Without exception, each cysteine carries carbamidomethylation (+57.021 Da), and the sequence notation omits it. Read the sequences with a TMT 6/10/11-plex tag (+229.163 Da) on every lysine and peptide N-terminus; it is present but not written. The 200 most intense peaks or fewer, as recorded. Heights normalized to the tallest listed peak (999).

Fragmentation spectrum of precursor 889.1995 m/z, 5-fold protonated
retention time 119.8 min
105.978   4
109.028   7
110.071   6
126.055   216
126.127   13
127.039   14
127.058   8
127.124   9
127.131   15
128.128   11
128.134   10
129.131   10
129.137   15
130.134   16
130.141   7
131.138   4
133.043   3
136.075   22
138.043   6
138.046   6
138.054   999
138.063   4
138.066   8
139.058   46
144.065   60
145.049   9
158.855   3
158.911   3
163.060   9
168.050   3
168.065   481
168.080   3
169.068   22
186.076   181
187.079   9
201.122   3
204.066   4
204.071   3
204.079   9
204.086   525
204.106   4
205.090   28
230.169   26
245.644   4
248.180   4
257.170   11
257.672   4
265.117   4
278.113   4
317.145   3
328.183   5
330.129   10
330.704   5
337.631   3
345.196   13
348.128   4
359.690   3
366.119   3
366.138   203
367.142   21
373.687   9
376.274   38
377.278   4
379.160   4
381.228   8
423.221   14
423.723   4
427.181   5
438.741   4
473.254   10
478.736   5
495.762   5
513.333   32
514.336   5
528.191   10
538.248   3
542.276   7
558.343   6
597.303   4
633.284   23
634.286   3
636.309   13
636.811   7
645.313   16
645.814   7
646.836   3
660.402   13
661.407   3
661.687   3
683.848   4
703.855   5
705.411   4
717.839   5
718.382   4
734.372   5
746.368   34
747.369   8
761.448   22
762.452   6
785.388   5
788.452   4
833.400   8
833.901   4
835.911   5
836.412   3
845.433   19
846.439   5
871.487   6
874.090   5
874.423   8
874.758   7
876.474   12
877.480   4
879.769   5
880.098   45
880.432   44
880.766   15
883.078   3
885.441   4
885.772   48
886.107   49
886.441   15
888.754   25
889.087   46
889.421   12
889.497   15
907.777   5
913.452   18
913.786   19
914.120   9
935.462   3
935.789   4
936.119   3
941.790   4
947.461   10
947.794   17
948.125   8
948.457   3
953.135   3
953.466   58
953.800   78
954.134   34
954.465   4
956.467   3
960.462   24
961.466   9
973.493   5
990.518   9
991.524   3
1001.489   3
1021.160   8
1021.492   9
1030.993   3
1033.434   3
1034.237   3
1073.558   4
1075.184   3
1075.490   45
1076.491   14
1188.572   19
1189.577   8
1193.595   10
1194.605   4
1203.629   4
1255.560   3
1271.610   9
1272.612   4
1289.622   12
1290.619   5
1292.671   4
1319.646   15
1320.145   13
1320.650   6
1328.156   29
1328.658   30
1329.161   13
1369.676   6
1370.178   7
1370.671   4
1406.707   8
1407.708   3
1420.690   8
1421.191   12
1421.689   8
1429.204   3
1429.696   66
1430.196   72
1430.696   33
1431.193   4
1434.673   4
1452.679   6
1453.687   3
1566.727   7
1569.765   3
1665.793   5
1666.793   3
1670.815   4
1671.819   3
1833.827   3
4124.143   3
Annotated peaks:
376.27	y1
513.33	y2
257.17	y2++
660.40	y3
761.45	y4
876.47	y5
345.20	b1
633.28	b3
746.37	b4
845.43	b5
960.46	b6
1075.49	b7
1188.57	b8
1289.62	b9
138.05	ox HexNAc fragment
144.07	ox HexNAc fragment
168.07	ox HexNAc-2H2O
186.08	ox HexNAc-H2O
204.09	ox HexNAc
366.14	ox HexHexNAc
885.77	Y0+++
953.47	Y1+++
1328.16	Y0++
1429.70	Y1++
265.12	int(TY)
278.11	int(YN)
328.18	int(IVD)
330.13	int(VDD)
379.16	int(TYN)
133.04	imm C(cam)
136.08	imm Y
230.17	cleaved tag
126.13	reporter
127.12	reporter
127.13	reporter
128.13	reporter
128.13	reporter
129.13	reporter
129.14	reporter
130.13	reporter
130.14	reporter
131.14	reporter
139.06	ox HexNAc fragment isotope
169.07	ox HexNAc-2H2O isotope
187.08	ox HexNAc-H2O isotope
205.09	ox HexNAc isotope
257.67	y2++ isotope
367.14	ox HexHexNAc isotope
377.28	y1 isotope
514.34	y2 isotope
634.29	b3 isotope
661.41	y3 isotope
747.37	b4 isotope
762.45	y4 isotope
846.44	b5 isotope
877.48	y5 isotope
886.11	Y0+++ isotope
886.44	Y0+++ 2nd isotope
953.80	Y1+++ isotope
954.13	Y1+++ 2nd isotope
954.47	Y1+++ 3rd isotope
961.47	b6 isotope
1076.49	b7 isotope
1189.58	b8 isotope
1290.62	b9 isotope
1328.66	Y0++ isotope
1329.16	Y0++ 2nd isotope
1430.20	Y1++ isotope
1430.70	Y1++ 2nd isotope
1431.19	Y1++ 3rd isotope
Likeliest peptide: DQCIVDDITYNVN(HexNAc4Hex6)DTFHK isolated at M+2
Probability correct: 90%
Mods: an N-glycan of composition HexNAc4Hex6 on N13; Chemical formula: C178[13C]8H293N31[15N]2O88S; Matched intensity: 76%; Cleavages seen: 13 of 17; Source protein: Fibronectin (Fn1, P11276); Protein's organism: Mus musculus

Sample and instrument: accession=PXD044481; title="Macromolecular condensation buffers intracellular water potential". This one is from Mus musculus. Peptides were produced with trypsin as the protease. MS/MS on Q Exactive, fragmentation by HCD.